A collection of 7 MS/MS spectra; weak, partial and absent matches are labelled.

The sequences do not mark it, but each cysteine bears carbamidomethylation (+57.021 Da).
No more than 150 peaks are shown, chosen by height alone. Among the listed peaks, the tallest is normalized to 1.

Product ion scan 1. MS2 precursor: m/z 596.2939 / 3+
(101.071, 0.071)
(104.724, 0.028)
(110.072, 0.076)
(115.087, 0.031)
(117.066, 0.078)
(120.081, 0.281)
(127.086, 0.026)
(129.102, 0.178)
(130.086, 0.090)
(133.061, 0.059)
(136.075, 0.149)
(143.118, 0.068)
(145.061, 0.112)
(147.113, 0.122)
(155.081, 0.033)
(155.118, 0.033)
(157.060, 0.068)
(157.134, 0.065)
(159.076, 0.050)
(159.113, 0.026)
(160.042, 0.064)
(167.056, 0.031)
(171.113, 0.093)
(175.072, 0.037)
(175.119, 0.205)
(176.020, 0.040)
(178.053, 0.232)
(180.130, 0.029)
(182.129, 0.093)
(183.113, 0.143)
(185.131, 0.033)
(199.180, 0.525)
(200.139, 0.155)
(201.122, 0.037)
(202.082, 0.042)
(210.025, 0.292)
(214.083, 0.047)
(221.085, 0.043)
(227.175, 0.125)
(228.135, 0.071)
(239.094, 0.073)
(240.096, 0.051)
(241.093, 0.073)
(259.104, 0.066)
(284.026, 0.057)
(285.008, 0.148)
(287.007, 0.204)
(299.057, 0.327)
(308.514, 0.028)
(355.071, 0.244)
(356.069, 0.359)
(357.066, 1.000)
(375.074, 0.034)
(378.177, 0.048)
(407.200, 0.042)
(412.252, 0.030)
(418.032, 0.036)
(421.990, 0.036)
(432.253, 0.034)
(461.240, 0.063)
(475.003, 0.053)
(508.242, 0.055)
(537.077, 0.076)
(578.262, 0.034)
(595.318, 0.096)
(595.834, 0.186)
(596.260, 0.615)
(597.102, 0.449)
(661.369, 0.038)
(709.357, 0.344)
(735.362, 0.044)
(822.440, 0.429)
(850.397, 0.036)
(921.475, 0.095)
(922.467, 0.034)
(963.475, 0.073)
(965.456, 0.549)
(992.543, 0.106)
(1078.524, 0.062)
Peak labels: none made
ID: not identified

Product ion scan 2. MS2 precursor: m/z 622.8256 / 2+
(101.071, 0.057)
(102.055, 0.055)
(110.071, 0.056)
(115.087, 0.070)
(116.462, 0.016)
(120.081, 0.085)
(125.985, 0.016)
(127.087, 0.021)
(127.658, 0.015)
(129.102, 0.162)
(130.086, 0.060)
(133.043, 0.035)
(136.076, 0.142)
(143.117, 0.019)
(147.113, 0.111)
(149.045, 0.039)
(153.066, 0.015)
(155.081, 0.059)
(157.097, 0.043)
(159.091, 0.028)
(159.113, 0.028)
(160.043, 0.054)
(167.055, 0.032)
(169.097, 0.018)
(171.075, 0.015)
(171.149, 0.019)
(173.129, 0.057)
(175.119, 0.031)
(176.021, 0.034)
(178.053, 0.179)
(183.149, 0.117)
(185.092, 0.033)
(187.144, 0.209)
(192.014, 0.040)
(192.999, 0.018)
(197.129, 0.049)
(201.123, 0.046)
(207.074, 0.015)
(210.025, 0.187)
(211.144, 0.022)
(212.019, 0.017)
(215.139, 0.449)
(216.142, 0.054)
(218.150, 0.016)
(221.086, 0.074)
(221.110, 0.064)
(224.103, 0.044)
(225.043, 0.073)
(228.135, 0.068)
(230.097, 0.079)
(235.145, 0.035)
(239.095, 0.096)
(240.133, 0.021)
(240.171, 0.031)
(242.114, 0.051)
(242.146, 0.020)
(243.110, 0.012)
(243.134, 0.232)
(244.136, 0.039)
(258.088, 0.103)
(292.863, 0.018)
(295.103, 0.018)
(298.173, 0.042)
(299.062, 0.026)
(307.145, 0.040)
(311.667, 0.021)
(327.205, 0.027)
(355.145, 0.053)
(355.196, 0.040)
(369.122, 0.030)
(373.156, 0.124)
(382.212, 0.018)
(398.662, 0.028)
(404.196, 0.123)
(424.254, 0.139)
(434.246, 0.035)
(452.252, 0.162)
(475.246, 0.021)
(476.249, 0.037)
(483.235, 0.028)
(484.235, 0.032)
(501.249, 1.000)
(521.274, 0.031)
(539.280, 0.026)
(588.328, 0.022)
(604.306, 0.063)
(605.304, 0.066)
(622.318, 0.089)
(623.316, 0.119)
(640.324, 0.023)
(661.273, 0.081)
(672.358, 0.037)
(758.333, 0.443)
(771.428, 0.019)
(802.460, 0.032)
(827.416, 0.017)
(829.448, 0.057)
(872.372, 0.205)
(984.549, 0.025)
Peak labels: none made
ID: not identified

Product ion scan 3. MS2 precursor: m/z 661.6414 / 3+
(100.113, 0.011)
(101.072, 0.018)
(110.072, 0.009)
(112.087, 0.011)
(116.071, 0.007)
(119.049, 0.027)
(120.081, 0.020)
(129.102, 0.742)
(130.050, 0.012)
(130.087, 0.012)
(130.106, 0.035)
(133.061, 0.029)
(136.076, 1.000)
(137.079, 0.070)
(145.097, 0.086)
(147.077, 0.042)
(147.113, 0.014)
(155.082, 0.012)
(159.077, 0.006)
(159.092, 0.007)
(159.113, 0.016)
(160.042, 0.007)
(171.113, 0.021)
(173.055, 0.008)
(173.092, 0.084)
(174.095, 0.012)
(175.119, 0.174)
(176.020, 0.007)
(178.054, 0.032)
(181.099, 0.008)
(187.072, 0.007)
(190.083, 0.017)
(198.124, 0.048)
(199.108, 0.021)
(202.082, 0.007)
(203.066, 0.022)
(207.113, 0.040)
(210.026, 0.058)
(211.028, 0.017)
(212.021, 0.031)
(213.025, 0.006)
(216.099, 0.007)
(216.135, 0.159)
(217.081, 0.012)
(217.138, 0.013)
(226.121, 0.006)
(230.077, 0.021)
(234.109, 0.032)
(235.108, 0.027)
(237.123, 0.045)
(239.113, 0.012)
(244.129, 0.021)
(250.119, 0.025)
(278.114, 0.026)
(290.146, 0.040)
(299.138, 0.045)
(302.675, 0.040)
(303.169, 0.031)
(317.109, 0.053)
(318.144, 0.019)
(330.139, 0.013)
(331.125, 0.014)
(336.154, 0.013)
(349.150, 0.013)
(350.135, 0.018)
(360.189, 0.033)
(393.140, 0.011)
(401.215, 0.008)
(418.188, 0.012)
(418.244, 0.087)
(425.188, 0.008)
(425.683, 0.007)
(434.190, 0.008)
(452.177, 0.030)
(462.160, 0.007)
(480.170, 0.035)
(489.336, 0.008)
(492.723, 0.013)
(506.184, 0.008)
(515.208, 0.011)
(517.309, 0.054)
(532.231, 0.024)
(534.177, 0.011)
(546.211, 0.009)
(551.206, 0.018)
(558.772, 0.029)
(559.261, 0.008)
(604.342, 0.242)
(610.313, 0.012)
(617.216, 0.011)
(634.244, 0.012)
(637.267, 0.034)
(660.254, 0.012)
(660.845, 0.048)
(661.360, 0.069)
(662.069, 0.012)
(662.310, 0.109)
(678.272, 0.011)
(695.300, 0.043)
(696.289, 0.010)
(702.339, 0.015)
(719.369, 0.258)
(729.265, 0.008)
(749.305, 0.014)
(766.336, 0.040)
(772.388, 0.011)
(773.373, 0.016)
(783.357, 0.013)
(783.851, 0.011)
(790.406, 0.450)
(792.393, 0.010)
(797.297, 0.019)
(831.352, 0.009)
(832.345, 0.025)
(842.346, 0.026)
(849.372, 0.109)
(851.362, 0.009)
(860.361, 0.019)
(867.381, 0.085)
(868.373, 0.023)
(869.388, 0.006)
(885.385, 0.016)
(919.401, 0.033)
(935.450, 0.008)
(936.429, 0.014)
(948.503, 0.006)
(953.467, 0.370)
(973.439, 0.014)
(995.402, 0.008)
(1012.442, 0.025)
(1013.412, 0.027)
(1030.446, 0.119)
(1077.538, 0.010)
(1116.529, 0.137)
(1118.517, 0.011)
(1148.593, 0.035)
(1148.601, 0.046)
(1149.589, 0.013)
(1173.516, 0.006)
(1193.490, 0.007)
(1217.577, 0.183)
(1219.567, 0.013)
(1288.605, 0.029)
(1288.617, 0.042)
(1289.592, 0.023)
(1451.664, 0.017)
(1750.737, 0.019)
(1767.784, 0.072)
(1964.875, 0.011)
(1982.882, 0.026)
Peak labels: none made
ID: none found

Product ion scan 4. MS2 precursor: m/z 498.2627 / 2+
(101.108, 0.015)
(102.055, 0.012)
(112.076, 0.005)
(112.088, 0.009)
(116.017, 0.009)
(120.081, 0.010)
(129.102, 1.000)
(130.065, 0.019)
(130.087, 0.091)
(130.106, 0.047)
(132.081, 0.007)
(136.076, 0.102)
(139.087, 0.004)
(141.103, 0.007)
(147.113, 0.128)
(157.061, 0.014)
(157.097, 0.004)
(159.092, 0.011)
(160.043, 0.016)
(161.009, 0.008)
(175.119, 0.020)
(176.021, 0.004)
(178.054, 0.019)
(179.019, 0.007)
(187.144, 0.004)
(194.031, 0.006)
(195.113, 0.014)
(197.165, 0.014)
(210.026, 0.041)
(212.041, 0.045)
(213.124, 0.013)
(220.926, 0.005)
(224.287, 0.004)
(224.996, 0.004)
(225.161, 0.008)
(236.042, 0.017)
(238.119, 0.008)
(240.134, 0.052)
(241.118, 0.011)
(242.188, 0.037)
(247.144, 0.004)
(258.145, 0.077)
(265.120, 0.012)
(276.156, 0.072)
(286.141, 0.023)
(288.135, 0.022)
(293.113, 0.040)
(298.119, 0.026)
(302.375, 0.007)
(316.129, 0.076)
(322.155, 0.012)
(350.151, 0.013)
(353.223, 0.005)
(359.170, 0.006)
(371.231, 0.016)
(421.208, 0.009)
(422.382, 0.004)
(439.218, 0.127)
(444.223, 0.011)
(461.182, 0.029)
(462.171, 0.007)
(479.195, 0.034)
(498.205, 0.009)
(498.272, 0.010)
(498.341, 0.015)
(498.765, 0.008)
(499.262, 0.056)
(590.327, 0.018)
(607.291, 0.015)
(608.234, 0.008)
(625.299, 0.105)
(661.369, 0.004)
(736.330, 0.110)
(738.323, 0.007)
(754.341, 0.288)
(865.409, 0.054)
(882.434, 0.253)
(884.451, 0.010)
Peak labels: 147.113 y1; 276.156 y2; 439.218 y3; 625.299 y4; 754.341 y5; 882.434 y6; 242.188 b2; 371.231 b3; 129.102 y1-H2O; 130.087 y1-NH3; 258.145 y2-H2O; 421.208 y3-H2O; 607.291 y4-H2O; 736.330 y5-H2O; 865.409 y6-NH3; 225.161 b2-NH3; 353.223 b3-H2O; 265.120 internal-YE-CO; 288.135 internal-EW-CO; 293.113 internal-YE; 298.119 internal-EW-H2O; 316.129 internal-EW; 322.155 internal-WY-CO; 350.151 internal-WY; 444.223 internal-KEW; 461.182 internal-EWY-H2O; 479.195 internal-EWY; 608.234 internal-EWYE; 101.108 imm. K; 102.055 imm. E; 136.076 imm. Y; 159.092 imm. W; 130.106 y1-H2O isotope
ID: IKEWYEK (near certain, 98%)

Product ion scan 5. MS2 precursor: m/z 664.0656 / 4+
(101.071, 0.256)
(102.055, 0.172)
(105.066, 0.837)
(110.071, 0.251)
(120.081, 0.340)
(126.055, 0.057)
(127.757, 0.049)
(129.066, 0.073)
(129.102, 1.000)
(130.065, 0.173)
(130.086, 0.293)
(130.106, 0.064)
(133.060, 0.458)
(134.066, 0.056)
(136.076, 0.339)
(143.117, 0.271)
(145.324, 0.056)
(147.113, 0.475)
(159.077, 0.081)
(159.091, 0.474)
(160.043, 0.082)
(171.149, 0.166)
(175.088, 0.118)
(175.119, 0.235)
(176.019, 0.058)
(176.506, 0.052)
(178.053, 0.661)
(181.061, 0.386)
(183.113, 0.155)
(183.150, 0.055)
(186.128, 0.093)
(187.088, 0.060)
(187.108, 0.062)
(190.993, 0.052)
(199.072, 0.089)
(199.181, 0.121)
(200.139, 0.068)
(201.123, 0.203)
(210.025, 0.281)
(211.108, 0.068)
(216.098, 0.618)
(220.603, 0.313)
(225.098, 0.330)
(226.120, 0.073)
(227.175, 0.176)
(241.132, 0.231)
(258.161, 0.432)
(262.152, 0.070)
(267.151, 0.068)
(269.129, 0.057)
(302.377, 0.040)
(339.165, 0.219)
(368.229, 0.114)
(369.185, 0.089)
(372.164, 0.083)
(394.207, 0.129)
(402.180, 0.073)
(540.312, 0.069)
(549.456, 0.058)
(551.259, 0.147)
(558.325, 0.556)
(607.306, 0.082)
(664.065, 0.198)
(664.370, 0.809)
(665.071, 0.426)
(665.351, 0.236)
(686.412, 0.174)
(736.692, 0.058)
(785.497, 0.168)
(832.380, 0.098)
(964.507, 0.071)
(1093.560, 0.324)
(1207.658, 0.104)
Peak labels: none made
ID: no confident match

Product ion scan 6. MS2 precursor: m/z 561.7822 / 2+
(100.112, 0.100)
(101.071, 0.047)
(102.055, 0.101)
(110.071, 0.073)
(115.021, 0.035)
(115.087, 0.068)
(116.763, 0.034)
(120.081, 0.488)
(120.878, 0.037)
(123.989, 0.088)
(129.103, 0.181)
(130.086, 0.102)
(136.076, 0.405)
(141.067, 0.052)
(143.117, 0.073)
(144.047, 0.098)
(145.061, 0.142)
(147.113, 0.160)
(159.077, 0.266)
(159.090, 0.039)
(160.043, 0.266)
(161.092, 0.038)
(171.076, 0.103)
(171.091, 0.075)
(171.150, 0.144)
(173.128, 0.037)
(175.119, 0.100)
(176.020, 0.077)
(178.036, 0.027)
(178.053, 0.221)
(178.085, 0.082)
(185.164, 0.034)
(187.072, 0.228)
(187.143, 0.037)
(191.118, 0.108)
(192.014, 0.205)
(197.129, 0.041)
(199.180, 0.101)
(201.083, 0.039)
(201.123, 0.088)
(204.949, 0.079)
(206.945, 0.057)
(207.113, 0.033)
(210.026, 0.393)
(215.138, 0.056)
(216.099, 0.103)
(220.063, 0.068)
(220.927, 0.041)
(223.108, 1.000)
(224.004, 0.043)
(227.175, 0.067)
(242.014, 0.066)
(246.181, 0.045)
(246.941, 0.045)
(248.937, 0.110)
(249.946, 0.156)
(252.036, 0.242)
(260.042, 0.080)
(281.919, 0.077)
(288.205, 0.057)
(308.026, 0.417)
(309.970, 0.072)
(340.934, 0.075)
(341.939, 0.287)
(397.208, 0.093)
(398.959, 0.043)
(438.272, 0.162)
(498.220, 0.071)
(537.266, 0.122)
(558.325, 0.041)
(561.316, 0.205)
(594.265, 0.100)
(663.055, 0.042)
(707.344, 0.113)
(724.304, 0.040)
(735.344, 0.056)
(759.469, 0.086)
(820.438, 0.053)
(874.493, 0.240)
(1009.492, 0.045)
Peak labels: 175.119 y1; 594.265 y5; 707.344 y6; 820.438 y7; 145.061 b2; 216.099 b3
ID: SGASLLSNMSR (likely, 65%)

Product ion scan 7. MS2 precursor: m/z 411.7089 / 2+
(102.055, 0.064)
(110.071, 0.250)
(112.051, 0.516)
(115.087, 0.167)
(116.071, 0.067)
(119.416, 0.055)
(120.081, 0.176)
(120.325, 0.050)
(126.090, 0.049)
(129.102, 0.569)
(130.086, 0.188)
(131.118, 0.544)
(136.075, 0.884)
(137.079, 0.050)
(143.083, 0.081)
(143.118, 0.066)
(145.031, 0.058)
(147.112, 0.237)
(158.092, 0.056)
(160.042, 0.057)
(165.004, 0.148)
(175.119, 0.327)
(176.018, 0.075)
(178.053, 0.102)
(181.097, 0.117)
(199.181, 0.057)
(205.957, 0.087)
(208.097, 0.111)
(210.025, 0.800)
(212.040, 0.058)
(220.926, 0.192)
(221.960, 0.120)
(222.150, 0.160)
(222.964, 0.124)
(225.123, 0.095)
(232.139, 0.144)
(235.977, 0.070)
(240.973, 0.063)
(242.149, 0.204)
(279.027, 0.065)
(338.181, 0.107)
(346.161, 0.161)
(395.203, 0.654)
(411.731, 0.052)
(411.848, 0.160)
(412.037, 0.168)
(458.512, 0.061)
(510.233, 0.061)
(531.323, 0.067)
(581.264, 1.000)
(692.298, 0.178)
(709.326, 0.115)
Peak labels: 175.119 y1; 232.139 y2; 395.203 y3; 510.233 y4; 581.264 y5; 709.326 y6; 242.149 b2; 158.092 y1-NH3; 692.298 y6-NH3; 346.161 y6-H2O++; 225.123 b2-NH3; 136.075 imm. Y; 137.079 imm. Y isotope
ID: LQADYGR (very likely, 95%)

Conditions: Proteolysis was carried out with trypsin. Recorded on Orbitrap Fusion. Note that fragments of known charge are reported as if singly charged.